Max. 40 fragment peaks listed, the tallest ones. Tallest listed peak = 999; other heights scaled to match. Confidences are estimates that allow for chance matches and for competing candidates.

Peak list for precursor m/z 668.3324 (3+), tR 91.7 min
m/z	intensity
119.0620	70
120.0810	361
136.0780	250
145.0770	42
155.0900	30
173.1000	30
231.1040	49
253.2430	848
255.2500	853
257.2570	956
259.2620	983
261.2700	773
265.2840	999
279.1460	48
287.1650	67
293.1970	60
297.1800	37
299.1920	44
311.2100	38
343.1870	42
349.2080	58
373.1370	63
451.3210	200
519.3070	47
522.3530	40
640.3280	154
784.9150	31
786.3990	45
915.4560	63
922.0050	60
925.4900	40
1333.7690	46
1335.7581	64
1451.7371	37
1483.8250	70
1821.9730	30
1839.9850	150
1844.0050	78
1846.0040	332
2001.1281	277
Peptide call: [TMTpro]-YGDFQYC[Carbamidomethyl]DQAK[TMTpro]
Confidence: 90%
Not ruled out: none found
Monoisotopic mass: 2001.9752 Da; Intensity explained: 13%; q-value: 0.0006; Neutral mass: 2001.975 Da; Residues the ladder does not order: Y1-D3, F4-Q5, Y6-Q9
Fragment ions:
| m/z | ion |
|---|---|
| 120.0810 | F immonium |
| 136.0780 | Y immonium |
| 451.3210 | y1 |
| 522.3530 | y2 |
| 640.3280 | b3 |
| 915.4560 | b5 |

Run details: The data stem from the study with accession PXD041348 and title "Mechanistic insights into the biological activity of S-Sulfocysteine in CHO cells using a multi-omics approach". This one is from Cricetulus griseus. The proteins had been digested by trypsin. The instrument used was timsTOF Pro.